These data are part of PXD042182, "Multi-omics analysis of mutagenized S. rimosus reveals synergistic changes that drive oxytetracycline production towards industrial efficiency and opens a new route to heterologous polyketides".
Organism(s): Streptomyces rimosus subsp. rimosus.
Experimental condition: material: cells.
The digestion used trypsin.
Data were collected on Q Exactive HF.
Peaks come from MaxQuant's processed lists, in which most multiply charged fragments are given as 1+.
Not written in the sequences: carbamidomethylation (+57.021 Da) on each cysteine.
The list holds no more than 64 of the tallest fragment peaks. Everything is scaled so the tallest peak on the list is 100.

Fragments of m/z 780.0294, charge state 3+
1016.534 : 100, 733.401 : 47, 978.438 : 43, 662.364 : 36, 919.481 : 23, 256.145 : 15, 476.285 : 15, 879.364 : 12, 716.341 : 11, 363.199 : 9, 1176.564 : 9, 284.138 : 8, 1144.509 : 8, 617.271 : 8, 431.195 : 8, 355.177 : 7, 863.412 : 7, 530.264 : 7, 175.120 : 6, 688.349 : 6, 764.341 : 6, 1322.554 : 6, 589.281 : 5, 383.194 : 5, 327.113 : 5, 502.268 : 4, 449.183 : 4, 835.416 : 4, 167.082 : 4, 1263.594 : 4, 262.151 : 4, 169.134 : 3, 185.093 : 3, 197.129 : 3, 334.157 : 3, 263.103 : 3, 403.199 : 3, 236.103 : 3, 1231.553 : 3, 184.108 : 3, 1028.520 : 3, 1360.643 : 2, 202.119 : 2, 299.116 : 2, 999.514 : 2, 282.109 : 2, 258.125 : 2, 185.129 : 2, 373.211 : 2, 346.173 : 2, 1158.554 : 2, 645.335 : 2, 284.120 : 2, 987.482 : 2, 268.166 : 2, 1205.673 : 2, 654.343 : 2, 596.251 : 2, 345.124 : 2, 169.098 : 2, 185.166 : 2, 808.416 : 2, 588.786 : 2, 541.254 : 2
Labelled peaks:
ion	m/z
int(PS-H2O)	167.08
int(PA)	169.10
a2	169.13
y1	175.12
int(PS)	185.09
b2	197.13
int(PW-CO)	256.15
int(WA)	258.13
y2	262.15
int(DF)	263.10
b3	268.17
int(PW)	284.14
int(PSC-H2O)	327.11
int(FW)	334.16
int(PSC)	345.12
y3-NH3	346.17
int(PWA)	355.18
y3	363.20
b4	383.19
int(PADF)	431.20
int(DFW)	449.18
y4	476.29
a5	502.27
b5	530.26
int(PWAW)	541.25
y9^2	588.79
int(DFWF)	596.25
int(PADFW)	617.27
y5-NH3	645.34
int(PWAWL)	654.34
y5	662.36
a6	688.35
b6	716.34
y6	733.40
int(PADFWF)	764.34
a7	835.42
b7	863.41
y7	919.48
b8	978.44
y8-NH3	999.51
y8	1016.53
b10-H2O	1144.51
y9-H2O	1158.55
y9	1176.56
y10	1263.59
b11	1322.55
y11	1360.64
Proposed peptide: VPADFWFDPSCPWAWLTSR
Confidence in the match: very high, 99%
Formula: C112H148N26O28S
Monoisotopic mass: 2337.0677 Da
Share of listed intensity explained: 90%
Bonds covered: 17 of 18
Neutral mass: 2337.066 Da